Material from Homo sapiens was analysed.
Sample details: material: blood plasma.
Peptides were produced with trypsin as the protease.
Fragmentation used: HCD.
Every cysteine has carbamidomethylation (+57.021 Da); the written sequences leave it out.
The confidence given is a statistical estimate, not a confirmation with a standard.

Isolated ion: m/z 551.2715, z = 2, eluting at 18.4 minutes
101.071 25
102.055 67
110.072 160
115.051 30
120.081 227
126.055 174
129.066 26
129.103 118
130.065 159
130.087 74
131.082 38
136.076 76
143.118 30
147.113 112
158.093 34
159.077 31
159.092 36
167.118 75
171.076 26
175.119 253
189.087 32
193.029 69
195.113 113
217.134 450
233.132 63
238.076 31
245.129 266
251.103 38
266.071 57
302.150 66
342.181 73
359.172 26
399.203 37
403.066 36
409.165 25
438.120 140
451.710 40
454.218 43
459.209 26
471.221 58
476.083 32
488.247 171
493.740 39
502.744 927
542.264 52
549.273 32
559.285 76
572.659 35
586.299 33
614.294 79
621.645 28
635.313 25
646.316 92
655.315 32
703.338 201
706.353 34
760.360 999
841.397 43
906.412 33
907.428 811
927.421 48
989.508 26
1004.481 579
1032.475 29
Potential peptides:
  PPFGGSAPSER - 0.99
Modified residues: none | Elemental formula: C48H72N14O16 | Matched intensity: 76% | From protein: Alpha-1B-glycoprotein (A1BG, P04217) | Position in protein: 381-391 | Species: Homo sapiens | Observed mass: 1100.528 Da
Interpreted peaks:
  102.055 imm E
  115.051 int GG
  120.081 imm F
  131.082 int SA-CO
  158.093 y1-NH3
  159.077 int SA
  167.118 a2
  175.119 y1
  195.113 b2
  217.134 int PF-CO
  245.129 int PF
  302.150 int PFG
  342.181 b3
  359.172 int PFGG
  399.203 b4
  454.218 y9++
  471.221 y4-NH3
  488.247 y4
  493.740 y10-H2O++
  502.744 y10++
  542.264 precursor-H2O++
  559.285 y5
  586.299 a7
  614.294 b7
  646.316 y6
  703.338 y7
  760.360 y8
  907.428 y9
  927.421 b10
  1004.481 y10